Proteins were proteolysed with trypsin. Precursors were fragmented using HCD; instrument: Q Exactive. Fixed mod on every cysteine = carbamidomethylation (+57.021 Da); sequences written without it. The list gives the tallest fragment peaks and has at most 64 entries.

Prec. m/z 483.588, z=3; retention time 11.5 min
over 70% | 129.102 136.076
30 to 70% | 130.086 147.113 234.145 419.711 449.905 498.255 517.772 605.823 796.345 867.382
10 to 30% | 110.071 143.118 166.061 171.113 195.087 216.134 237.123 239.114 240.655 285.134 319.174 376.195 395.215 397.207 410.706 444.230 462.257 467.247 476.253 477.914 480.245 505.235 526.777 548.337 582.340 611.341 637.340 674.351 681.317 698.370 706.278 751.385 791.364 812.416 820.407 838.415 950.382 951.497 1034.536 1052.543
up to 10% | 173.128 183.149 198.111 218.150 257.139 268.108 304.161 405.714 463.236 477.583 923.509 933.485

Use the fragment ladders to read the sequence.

A neutral mass of 1447.742 Da follows from the precursor at m/z 483.588 with charge 3+.

y ions read from the C-terminal end; the starting point is water plus a proton (19.018):
y1 147.113: +128.095 = K
y2 234.145: +87.032 = S
y3 397.207: +163.062 = Y
y4 498.255: +101.048 = T
y5 611.341: +113.086 = L/I
y6 698.370: +87.029 = S
y7 812.416: +114.046 = N
Step from the final y ion to the whole peptide (MH+): 636.33 = a gap, not read here

b-ion ladder, read starting at the N-terminus, from a single proton (1.007):
b2 239.114: +238.107 = maybe H + T; order not shown
b3 395.215: +156.101 = R
b5 637.340: +242.125 = maybe E + L/I, or K + N; order not shown
b6 751.385: +114.045 = N
b7 838.415: +87.030 = S
b8 951.497: +113.082 = L/I
b9 1052.543: +101.046 = T
Last b ion to MH+ minus water: 378.20 = a gap, not read here

What the steps support is {238.107}R{242.125}NSLTYSK; they leave the rest open. L stands for leucine or isoleucine, which have the same mass.

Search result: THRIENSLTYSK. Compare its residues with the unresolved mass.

TH weighs 238.107, for the gap of 238.107.
IE weighs 242.127, for the gap of 242.125.
Calculated mass 1447.742 Da; observed 1447.742 Da.

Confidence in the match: high
Assigned peaks: 129.102 -> y1-H2O | 136.076 -> immonium Y | 234.145 -> y2 | 147.113 -> y1 | 498.255 -> y4 | 130.086 -> y1-NH3 | 419.711 -> b7(2+) | 449.905 -> y11(3+) | 605.823 -> y10(2+) | 517.772 -> b9-H2O(2+) | 397.207 -> y3 | 410.706 -> b7-H2O(2+) | 110.071 -> immonium H | 838.415 -> b7 | 674.351 -> y11(2+) | 376.195 -> b6(2+) | 216.134 -> y2-H2O | 476.253 -> b8(2+) | 239.114 -> b2 | 319.174 -> b5(2+) | 1034.536 -> b9-H2O | 526.777 -> b9(2+) | 951.497 -> b8 | 820.407 -> b7-H2O | 611.341 -> y5 | 637.340 -> b5 | 477.914 -> precursor-NH3(3+) | 751.385 -> b6 | 467.247 -> b8-H2O(2+) | 1052.543 -> b9 | 395.215 -> b3 | 698.370 -> y6 | 812.416 -> y7 | 480.245 -> y4-H2O | 933.485 -> b8-H2O | 198.111 -> b3(2+) | 477.583 -> precursor-H2O(3+) | 923.509 -> a8